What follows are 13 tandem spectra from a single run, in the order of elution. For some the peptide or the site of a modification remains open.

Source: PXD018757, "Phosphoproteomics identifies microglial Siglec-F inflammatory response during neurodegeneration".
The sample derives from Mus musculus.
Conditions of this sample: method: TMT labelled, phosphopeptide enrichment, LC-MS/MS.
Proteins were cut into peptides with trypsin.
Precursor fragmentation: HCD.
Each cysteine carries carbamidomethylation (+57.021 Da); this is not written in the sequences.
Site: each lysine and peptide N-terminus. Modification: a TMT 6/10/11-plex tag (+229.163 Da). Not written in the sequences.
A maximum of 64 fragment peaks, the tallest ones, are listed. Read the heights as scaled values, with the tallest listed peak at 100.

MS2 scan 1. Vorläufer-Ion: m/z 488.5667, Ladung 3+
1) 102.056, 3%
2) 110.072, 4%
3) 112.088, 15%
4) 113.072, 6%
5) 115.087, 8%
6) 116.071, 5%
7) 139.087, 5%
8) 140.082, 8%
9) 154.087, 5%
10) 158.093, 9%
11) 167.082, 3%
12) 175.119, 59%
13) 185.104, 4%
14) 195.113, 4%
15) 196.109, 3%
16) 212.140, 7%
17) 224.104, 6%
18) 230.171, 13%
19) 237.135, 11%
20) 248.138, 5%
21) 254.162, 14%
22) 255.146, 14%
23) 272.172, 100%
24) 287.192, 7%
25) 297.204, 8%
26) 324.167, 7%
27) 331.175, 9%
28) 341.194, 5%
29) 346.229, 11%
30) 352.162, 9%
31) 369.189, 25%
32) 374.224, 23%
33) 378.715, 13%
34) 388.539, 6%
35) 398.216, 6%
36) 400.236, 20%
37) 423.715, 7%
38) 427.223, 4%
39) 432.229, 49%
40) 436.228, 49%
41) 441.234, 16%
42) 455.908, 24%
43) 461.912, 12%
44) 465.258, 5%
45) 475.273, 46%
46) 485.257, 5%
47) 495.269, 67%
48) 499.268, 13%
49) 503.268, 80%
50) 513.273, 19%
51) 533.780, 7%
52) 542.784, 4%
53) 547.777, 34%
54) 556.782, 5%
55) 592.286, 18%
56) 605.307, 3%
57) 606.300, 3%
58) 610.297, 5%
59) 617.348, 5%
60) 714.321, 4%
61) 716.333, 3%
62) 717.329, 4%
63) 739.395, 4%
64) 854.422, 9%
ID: GSEPRDPGS(+79.97)PR [99%]
Assigned peaks: 102.056 immonium E | 112.088 immonium R-NH3 | 158.093 y1-NH3 | 175.119 y1 | 230.171 whole tag | 248.138 y5-H3PO4^2 | 254.162 y2-H2O | 255.146 y2-NH3 | 272.172 y2 | 287.192 b1 | 341.194 y3-H3PO4 | 346.229 a2 | 369.189 int. PRD | 374.224 b2 | 378.715 b5^2 | 398.216 y4-H3PO4 | 427.223 b6-H2O^2 | 432.229 y8-H3PO4^2 | 436.228 b6^2 | 455.908 p-H3PO4^3 | 475.273 a3 | 485.257 b3-H2O | 495.269 y5-H3PO4 | 503.268 b3 | 547.777 b9-H3PO4^2 | 610.297 y6-H3PO4 | 739.395 b5-NH3 | 854.422 b6-NH3

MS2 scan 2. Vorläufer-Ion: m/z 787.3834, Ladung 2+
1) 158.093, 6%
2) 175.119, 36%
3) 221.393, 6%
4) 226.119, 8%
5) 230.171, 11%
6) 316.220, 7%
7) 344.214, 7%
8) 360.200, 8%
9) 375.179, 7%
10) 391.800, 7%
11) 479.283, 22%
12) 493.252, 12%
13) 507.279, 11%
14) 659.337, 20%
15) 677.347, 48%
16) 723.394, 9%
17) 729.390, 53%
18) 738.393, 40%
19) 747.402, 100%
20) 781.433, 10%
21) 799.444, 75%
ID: GGYST(+79.97)PQTLANR [75%]; else GGYS(+79.97)TPQTLANR [15%]
Same sequence; the site is what is uncertain.
Assigned peaks, assuming the first: 158.093 y1-NH3 | 175.119 y1 | 226.119 int. PQ | 230.171 whole tag | 316.220 a2 | 344.214 b2 | 360.200 y3 | 479.283 a3 | 507.279 b3 | 677.347 b5-H3PO4 | 738.393 p-H3PO4^2 | 781.433 y7-H2O | 799.444 y7

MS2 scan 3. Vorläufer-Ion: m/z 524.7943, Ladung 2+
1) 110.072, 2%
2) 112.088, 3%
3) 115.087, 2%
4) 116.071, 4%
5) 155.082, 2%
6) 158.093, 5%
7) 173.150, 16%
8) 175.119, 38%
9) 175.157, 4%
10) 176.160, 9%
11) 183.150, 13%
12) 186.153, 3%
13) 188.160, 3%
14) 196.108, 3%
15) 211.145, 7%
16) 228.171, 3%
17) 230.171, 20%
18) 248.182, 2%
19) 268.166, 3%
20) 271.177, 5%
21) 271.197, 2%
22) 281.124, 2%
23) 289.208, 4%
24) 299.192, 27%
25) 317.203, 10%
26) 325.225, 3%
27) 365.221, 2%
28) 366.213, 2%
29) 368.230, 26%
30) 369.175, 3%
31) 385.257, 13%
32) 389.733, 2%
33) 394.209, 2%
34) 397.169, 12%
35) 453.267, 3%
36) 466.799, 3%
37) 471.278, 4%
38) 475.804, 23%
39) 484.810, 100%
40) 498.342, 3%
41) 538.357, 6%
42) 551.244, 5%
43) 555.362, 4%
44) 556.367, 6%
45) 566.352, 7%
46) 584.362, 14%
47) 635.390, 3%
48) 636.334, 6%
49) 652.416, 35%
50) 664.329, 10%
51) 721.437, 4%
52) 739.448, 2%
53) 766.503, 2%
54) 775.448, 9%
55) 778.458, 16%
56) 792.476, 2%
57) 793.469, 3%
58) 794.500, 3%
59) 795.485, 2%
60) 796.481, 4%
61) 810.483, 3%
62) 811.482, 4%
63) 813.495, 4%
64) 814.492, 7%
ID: S(+79.97)PGLPIR [50%]; else S(+79.97)PGLPLR [50%]
The sequence fits with Ile and with Leu.
Assigned peaks, assuming the first: 112.088 immonium R-NH3 | 158.093 y1-NH3 | 175.119 y1 | 230.171 whole tag | 268.166 int. PGL | 271.177 y2-NH3 | 365.221 int. PGLP | 368.230 y3-NH3 | 369.175 a1 | 385.257 y3 | 397.169 b1 | 453.267 b3-H3PO4 | 475.804 p-H3PO4^2 | 498.342 y4 | 551.244 b3 | 555.362 y5 | 566.352 b4-H3PO4 | 635.390 y6-NH3 | 636.334 a4 | 652.416 y6 | 664.329 b4

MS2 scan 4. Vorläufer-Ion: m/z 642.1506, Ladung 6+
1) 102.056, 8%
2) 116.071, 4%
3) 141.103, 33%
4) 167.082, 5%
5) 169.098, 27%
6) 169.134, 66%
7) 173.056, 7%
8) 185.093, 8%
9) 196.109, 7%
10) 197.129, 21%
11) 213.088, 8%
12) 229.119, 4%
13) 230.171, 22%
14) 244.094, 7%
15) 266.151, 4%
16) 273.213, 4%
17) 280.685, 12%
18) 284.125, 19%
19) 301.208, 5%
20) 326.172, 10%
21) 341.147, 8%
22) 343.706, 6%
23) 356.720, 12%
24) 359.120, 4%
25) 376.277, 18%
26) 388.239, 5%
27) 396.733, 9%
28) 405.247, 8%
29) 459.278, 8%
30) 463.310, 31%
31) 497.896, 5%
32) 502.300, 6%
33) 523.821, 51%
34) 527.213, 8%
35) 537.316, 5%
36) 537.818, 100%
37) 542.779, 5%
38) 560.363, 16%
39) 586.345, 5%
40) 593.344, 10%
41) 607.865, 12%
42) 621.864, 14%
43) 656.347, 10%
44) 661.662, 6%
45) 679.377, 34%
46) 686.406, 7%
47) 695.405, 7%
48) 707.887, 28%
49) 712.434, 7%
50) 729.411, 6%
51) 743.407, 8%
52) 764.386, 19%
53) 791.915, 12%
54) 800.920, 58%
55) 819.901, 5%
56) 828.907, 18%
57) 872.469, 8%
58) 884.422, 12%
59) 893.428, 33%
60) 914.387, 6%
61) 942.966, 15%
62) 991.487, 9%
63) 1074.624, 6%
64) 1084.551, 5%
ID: ASAPRPPPAPADGADPAPVEESEARPDGEGS(+79.97)PSK [99%]
Assigned peaks: 102.056 immonium E | 141.103 int. AP-CO | 167.082 int. PS-H2O | 169.098 int. AP | 169.134 int. PV-CO | 173.056 int. DG | 185.093 int. PS | 197.129 int. PV | 213.088 int. DP | 229.119 int. VE | 230.171 whole tag | 244.094 int. ADG | 266.151 int. PPA | 273.213 a1 | 280.685 y3^2 | 284.125 int. PAD | 301.208 b1 | 326.172 int. PVE | 341.147 int. PADG | 343.706 y5-H3PO4^2 | 356.720 b5^2 | 359.120 int. DGAD | 376.277 y1 | 388.239 b2 | 396.733 b6-NH3^2 | 405.247 b6^2 | 459.278 b3 | 463.310 y2 | 502.300 b8^2 | 527.213 int. PADGAD | 537.818 b9^2 | 542.779 y9-H3PO4^2 | 560.363 y3 | 586.345 b10^2 | 621.864 b11^2 | 656.347 y11-H3PO4^2 | 679.377 b12^2 | 686.406 y5-H3PO4 | 695.405 b5-NH3 | 707.887 b13^2 | 712.434 b5 | 743.407 b14^2 | 764.386 y13-H3PO4^2 | 791.915 b15-H2O^2 | 800.920 b15^2 | 828.907 y14-H3PO4^2 | 872.469 y7-H3PO4 | 893.428 y15-H3PO4^2 | 942.966 y16-H3PO4^2 | 991.487 y17-H3PO4^2 | 1074.624 b9 | 1084.551 y9-H3PO4

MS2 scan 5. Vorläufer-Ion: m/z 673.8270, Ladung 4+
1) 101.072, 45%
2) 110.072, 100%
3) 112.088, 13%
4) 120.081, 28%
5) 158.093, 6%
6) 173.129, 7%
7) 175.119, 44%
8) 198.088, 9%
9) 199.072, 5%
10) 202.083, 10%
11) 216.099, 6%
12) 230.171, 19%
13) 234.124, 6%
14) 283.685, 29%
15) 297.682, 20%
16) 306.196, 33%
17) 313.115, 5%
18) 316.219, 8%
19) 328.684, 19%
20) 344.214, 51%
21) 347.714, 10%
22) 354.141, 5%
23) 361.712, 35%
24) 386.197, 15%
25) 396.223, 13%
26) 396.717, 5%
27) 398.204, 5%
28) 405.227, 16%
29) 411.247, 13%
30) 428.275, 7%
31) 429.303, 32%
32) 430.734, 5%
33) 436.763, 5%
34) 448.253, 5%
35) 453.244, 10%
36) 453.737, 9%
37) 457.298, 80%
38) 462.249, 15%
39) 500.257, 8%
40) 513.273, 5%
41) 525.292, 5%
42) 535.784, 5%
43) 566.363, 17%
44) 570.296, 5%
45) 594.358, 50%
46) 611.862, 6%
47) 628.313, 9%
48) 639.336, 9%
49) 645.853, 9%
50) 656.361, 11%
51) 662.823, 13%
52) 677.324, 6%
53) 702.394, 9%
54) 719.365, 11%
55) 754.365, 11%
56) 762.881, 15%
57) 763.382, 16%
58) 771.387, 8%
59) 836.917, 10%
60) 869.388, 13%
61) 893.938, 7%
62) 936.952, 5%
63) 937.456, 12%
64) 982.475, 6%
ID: NLHQSNFSLS(+79.97)GAQIDDNNPRR [95%]; else NLHQSNFS(+79.97)LSGAQIDDNNPRR [5%]
Same sequence; the site is what is uncertain.
Assigned peaks, assuming the first: 101.072 immonium Q | 110.072 immonium H | 112.088 immonium R-NH3 | 120.081 immonium F | 158.093 y1-NH3 | 175.119 y1 | 198.088 int. QS-H2O | 202.083 int. SN | 216.099 int. QS | 230.171 whole tag | 297.682 b3^2 | 316.219 a1 | 328.684 y5^2 | 344.214 b1 | 361.712 b4^2 | 386.197 y6^2 | 396.223 b5-H2O^2 | 396.717 b5-NH3^2 | 405.227 b5^2 | 411.247 y3-NH3 | 428.275 y3 | 429.303 a2 | 453.244 b6-H2O^2 | 453.737 b6-NH3^2 | 457.298 b2 | 462.249 b6^2 | 500.257 y8^2 | 525.292 y4-NH3 | 535.784 b7^2 | 566.363 a3 | 570.296 b8-H2O^2 | 594.358 b3 | 628.313 y11^2 | 639.336 y5-NH3 | 656.361 y5 | 662.823 y12-H3PO4^2 | 719.365 y13-H3PO4^2 | 754.365 y6-NH3 | 762.881 y14-H3PO4^2 | 763.382 y14-H3PO4^2 iso1 | 771.387 y6 | 869.388 y7-NH3 | 936.952 y17-H3PO4^2 | 982.475 y8-NH3

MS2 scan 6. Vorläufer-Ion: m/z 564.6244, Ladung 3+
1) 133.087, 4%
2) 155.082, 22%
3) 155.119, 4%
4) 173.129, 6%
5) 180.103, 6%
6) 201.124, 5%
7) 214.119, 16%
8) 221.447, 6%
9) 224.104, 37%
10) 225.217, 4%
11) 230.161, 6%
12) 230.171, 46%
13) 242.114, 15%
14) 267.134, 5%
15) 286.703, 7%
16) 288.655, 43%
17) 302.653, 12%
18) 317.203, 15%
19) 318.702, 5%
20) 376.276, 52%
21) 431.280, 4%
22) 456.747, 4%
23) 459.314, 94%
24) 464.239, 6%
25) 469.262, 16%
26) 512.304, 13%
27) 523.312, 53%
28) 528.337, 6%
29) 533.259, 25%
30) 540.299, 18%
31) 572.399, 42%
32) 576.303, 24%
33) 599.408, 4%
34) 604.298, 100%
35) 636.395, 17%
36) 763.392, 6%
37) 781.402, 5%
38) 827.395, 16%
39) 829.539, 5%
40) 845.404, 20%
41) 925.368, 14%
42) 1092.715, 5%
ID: SM(+15.99)S(+79.97)APGSLLM(+15.99)K [99%]
Assigned peaks: 224.104 int. PGS-H2O | 230.171 whole tag | 242.114 int. PGS | 286.703 y3-CH4SO^2 | 317.203 b1 | 318.702 y3^2 | 376.276 y1 | 459.314 y2-CH4SO | 464.239 b2 | 523.312 y2 | 533.259 b3-H3PO4 | 572.399 y3-CH4SO | 604.298 b4-H3PO4 | 636.395 y3 | 829.539 y6-CH4SO | 845.404 b7-H3PO4 | 925.368 b7-H2O

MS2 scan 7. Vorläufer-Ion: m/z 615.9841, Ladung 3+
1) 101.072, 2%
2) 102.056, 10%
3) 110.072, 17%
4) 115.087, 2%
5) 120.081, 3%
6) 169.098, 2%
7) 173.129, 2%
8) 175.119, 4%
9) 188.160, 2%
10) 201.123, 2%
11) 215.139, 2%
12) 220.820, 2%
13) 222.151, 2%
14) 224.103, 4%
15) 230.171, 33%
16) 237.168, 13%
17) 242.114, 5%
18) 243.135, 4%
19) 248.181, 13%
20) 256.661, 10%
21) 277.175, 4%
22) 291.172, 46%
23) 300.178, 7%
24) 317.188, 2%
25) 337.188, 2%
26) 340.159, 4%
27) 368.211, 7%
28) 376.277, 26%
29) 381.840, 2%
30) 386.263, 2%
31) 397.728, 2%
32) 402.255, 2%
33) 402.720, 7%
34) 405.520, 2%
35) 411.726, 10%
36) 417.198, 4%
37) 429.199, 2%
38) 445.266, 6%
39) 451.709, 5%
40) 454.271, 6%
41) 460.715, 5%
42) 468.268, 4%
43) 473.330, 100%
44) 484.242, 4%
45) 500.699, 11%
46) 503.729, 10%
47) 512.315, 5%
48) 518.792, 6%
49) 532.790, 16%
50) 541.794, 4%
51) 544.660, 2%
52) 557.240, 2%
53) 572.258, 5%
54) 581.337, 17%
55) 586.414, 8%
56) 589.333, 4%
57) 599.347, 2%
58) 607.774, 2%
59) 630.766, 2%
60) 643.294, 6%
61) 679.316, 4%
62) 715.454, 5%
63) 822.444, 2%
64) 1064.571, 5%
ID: RGS(+79.97)S(+79.97)PGSLEIPK [65%]; else RGS(+79.97)SPGS(+79.97)LEIPK [25%]; else RGSS(+79.97)PGS(+79.97)LEIPK [5%]
Same sequence; the site is what is uncertain.
Assigned peaks, assuming the first: 102.056 immonium E | 222.151 b2^2 | 224.103 int. PGS-H2O | 230.171 whole tag | 237.168 y2^2 | 242.114 int. PGS | 256.661 b3-H3PO4^2 | 340.159 b4-H3PO4^2 | 376.277 y1 | 417.198 b6-H3PO4^2 | 460.715 b7-H3PO4^2 | 473.330 y2 | 484.242 int. PGSLE | 500.699 b7-H2O^2 | 512.315 b3-H3PO4 | 557.240 b8-H2O^2 | 586.414 y3 | 630.766 b9^2 | 679.316 b4-H3PO4 | 715.454 y4

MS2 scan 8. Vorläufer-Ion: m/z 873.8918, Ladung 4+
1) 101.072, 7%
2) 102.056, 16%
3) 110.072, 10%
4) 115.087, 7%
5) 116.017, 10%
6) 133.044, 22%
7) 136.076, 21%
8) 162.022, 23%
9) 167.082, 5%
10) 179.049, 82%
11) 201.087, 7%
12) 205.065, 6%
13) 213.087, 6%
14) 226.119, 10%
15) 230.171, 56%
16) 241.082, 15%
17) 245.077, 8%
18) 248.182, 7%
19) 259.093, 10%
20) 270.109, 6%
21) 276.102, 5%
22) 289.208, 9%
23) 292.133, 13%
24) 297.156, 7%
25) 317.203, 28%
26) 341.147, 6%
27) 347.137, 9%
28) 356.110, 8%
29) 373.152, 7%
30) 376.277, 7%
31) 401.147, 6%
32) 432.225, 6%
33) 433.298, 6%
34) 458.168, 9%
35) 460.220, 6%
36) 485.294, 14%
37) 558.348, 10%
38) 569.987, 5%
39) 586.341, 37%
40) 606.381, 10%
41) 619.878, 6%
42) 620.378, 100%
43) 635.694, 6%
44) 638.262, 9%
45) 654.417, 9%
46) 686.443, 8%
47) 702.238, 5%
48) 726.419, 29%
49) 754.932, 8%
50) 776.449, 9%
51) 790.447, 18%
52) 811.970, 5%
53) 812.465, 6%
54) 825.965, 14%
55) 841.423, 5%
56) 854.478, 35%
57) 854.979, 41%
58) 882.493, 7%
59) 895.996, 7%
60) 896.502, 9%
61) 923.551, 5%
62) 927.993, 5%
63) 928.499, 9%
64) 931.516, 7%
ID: SPATPQAKPDGAAGM(+15.99)AAEEEEDEY(+79.97)SGGLC [70%]; else SPATPQAKPDGAAGM(+15.99)AAEEEEDEYS(+79.97)GGLC [20%]
Same sequence; the site is what is uncertain.
Assigned peaks, assuming the first: 101.072 immonium Q | 102.056 immonium E | 133.044 immonium C(cam) | 136.076 immonium Y | 179.049 y1 | 201.087 int. AE | 205.065 int. GM(+15.99) | 213.087 int. PD | 226.119 int. PQ | 230.171 whole tag | 241.082 int. EE-H2O | 245.077 int. ED | 259.093 int. EE | 270.109 int. PDG | 276.102 int. AGM(+15.99) | 289.208 a1 | 292.133 y2 | 297.156 int. PQA | 317.203 b1 | 341.147 int. PDGA | 347.137 int. AAGM(+15.99) | 485.294 b3 | 558.348 a4 | 586.341 b4 | 620.378 b8^2 | 654.417 int. PQAK | 726.419 b10^2 | 754.932 b11^2 | 790.447 b12^2 | 825.965 b13^2 | 854.478 b14^2 | 854.979 b14^2 iso1 | 882.493 b7 | 927.993 b15^2 | 928.499 b15^2 iso1

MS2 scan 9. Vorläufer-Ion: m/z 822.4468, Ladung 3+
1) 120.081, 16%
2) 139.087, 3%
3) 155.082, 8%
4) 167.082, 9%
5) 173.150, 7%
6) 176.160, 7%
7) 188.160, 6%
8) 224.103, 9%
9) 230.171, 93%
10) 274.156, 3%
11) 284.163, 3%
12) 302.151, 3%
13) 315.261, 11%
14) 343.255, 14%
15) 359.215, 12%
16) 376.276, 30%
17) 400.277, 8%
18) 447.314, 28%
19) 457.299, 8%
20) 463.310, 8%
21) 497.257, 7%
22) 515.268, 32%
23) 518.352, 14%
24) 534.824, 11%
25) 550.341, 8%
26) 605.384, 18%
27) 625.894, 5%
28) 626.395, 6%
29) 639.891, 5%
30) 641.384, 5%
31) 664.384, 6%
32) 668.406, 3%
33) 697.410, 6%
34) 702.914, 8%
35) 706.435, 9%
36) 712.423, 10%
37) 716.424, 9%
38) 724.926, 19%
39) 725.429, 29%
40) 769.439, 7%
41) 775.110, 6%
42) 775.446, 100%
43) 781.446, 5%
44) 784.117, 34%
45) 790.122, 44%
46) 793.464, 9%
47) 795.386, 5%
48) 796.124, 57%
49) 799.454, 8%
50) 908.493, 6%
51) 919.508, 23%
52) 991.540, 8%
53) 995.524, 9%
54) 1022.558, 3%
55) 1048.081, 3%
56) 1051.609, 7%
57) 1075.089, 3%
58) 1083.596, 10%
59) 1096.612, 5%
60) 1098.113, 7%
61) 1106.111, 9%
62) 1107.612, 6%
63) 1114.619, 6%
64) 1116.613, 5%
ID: LGGPSASLRPLTS(+79.97)PSANSSK [85%]; else LGGPSASLRPLT(+79.97)SPSANSSK [10%]
Same sequence; the site is what is uncertain.
Assigned peaks, assuming the first: 230.171 whole tag | 315.261 a1 | 343.255 b1 | 376.276 y1 | 400.277 b2 | 457.299 b3 | 463.310 y2 | 534.824 b9^2 | 550.341 y3 | 639.891 b11^2 | 641.384 b5 | 664.384 y4 | 712.423 b6 | 724.926 b13-H3PO4^2 | 725.429 b13-H3PO4^2 iso1 | 781.446 b7-H2O | 799.454 b7 | 919.508 y7 | 1051.609 b9-NH3

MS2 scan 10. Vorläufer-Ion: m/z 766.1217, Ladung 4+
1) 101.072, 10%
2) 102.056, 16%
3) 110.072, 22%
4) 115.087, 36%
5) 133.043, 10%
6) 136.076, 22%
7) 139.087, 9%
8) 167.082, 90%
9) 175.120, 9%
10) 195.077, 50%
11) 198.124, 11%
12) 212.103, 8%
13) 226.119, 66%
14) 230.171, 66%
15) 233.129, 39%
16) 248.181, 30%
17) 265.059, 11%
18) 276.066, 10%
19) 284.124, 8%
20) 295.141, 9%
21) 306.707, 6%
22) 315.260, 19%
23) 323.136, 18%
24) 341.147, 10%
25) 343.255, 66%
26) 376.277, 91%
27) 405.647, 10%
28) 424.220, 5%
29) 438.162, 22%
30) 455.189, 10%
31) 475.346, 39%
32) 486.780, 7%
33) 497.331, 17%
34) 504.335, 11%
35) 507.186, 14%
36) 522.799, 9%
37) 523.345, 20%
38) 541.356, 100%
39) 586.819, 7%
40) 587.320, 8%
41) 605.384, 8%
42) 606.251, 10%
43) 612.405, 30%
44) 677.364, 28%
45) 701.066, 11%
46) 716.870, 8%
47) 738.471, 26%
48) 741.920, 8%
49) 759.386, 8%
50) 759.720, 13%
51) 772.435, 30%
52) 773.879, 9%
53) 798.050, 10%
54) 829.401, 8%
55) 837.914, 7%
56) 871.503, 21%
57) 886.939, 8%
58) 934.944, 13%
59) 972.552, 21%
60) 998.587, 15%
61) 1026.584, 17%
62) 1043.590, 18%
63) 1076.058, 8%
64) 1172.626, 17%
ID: LPTPQPYPS(+79.97)PQDCVEATVCHVK [90%]
Assigned peaks: 101.072 immonium Q | 102.056 immonium E | 110.072 immonium H | 133.043 immonium C(cam) | 136.076 immonium Y | 198.124 int. PQ-CO | 226.119 int. PQ | 230.171 whole tag | 265.059 int. PS(+79.97) | 276.066 int. DC | 306.707 y3^2 | 315.260 a1 | 341.147 int. PQD | 343.255 b1 | 376.277 y1 | 424.220 int. PTPQ | 475.346 y2 | 486.780 y6^2 | 523.345 b3-H2O | 541.356 b3 | 586.819 y8^2 | 587.320 y8^2 iso1 | 612.405 y3 | 772.435 y4 | 773.879 y11^2 | 829.401 y12-NH3^2 | 837.914 y12^2 | 871.503 y5 | 972.552 y6 | 998.587 a7 | 1026.584 b7 | 1043.590 y7 | 1172.626 y8

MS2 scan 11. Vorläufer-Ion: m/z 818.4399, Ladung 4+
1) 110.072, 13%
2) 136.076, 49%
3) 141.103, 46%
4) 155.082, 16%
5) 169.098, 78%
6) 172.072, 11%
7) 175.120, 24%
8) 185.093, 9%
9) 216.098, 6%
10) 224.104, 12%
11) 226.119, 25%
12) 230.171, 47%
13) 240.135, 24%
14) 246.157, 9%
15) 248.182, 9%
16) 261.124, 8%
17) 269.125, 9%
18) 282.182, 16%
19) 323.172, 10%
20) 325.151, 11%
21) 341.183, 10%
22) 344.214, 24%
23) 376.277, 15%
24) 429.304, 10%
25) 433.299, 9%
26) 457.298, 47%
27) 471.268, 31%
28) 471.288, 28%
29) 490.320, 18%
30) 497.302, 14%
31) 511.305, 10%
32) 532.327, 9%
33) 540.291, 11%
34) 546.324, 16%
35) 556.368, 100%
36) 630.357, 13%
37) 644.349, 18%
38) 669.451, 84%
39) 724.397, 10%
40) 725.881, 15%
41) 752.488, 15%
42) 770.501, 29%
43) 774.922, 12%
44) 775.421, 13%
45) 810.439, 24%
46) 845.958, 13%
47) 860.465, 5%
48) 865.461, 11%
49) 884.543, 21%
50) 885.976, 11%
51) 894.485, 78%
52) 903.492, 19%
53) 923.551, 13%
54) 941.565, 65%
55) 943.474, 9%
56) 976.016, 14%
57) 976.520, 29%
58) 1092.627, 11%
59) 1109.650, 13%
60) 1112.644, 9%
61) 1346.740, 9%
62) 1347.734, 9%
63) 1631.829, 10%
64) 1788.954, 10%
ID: NLVLTNGPALYPAATTSFSQKS(+79.97)PQAR [95%]; else NLVLTNGPALYPAATTSFS(+79.97)QKSPQAR [5%]
Same sequence; the site is what is uncertain.
Assigned peaks, assuming the first: 136.076 immonium Y | 141.103 int. PA-CO | 155.082 int. GP | 169.098 int. PA | 172.072 int. NG | 175.120 y1 | 216.098 int. TN | 226.119 int. PQ | 230.171 whole tag | 240.135 int. PAA | 246.157 y2 | 261.124 int. YP | 269.125 int. NGP | 282.182 int. PAL | 341.183 int. PAAT | 344.214 b1 | 429.304 a2 | 457.298 b2 | 471.268 y4 | 540.291 y5-H3PO4 | 556.368 b3 | 630.357 y9-H3PO4^2 | 669.451 b4 | 724.397 y11-H3PO4^2 | 752.488 b5-H2O | 770.501 b5 | 774.922 y12-H3PO4^2 | 775.421 y12-H3PO4^2 iso1 | 810.439 y13-H3PO4^2 | 845.958 y14-H3PO4^2 | 884.543 b6 | 894.485 y15-H3PO4^2 | 923.551 b7-H2O | 941.565 b7 | 943.474 y15^2 | 976.016 y16-H3PO4^2 | 976.520 y25^3 | 1092.627 b9-NH3 | 1109.650 b9 | 1112.644 y8-H3PO4 | 1346.740 y10-H3PO4 | 1347.734 y10-H3PO4 iso1

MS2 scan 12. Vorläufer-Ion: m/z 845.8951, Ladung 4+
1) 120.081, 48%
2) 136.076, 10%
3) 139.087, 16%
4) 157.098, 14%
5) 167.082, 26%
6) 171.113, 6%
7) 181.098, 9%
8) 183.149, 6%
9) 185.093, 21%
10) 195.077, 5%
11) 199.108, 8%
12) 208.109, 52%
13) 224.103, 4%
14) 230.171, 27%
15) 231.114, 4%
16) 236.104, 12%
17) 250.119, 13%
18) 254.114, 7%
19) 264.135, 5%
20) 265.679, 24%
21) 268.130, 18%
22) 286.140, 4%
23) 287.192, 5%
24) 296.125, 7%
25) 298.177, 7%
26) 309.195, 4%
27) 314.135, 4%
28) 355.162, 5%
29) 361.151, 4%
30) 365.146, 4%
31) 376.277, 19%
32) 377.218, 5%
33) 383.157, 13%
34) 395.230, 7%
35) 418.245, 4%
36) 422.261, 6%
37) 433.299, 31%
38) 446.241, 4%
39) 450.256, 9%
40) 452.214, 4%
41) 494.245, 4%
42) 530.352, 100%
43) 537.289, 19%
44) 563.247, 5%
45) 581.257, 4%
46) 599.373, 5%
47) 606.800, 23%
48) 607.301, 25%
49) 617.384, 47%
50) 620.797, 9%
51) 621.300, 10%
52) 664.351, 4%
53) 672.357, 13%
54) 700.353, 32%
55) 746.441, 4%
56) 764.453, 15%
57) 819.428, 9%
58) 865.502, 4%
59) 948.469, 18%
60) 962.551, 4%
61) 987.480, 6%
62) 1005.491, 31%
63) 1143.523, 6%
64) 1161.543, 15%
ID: GYSYFTGSS(+79.97)PPLS(+79.97)PSTPSESPTFSPGK [25%]; else GYSYFTGSS(+79.97)PPLSPSTPSES(+79.97)PTFSPGK [20%]; else GYSYFTGSS(+79.97)PPLSPST(+79.97)PSESPTFSPGK [15%]; else GYSYFTGSS(+79.97)PPLSPS(+79.97)TPSESPTFSPGK [5%]; else anything else [35%]
Same sequence; the site is what is uncertain.
Assigned peaks, assuming the first: 120.081 immonium F | 136.076 immonium Y | 157.098 int. PS-CO | 167.082 int. PS-H2O | 171.113 int. TP-CO | 181.098 int. TP-H2O | 185.093 int. PS | 199.108 int. TP | 230.171 whole tag | 265.679 y3^2 | 268.130 int. PST-H2O | 286.140 int. PST | 287.192 b1 | 296.125 int. PSE-H2O | 309.195 y4^2 | 314.135 int. PSE | 376.277 y1 | 422.261 a2 | 433.299 y2 | 450.256 b2 | 530.352 y3 | 537.289 b3 | 599.373 y4-H2O | 617.384 y4 | 672.357 a4 | 700.353 b4 | 746.441 y5-H2O | 764.453 y5 | 865.502 y6 | 948.469 b6 | 962.551 y7 | 987.480 b7-H2O | 1005.491 b7 | 1161.543 b9-H3PO4

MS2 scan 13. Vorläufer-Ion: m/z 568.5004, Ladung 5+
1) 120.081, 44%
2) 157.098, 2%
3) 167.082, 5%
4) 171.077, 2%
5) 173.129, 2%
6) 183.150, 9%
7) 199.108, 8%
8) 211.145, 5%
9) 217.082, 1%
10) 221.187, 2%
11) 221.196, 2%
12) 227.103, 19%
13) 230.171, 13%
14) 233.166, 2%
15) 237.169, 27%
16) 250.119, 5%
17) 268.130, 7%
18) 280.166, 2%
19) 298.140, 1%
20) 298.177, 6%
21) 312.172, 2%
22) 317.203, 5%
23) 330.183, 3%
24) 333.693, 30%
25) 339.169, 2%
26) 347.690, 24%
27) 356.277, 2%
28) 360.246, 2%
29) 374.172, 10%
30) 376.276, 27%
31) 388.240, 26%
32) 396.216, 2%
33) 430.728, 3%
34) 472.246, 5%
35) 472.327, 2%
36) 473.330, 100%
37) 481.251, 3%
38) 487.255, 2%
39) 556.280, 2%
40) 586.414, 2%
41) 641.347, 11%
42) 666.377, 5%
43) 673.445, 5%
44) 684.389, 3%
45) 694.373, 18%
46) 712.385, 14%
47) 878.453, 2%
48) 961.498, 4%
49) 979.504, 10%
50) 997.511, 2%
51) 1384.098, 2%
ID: SAPSSAPST(+79.97)PLSTDAPEFLSIPK [40%]; else SAPSSAPS(+79.97)TPLSTDAPEFLSIPK [15%]; else SAPSS(+79.97)APSTPLSTDAPEFLSIPK [10%]; else SAPSSAPSTPLS(+79.97)TDAPEFLSIPK [10%]; else anything else [25%]
Same sequence; the site is what is uncertain.
Assigned peaks, assuming the first: 120.081 immonium F | 183.150 int. PL-CO | 199.108 int. PE-CO | 211.145 int. PL | 217.082 int. TD | 227.103 int. PE | 230.171 whole tag | 237.169 y2^2 | 280.166 int. PLS-H2O | 298.140 int. APE | 298.177 int. PLS | 317.203 b1 | 360.246 a2 | 374.172 int. PEF | 376.276 y1 | 388.240 b2 | 473.330 y2 | 487.255 int. PEFL | 586.414 y3 | 641.347 b5-H2O | 673.445 y4 | 712.385 b6-H2O | 997.511 b9-H3PO4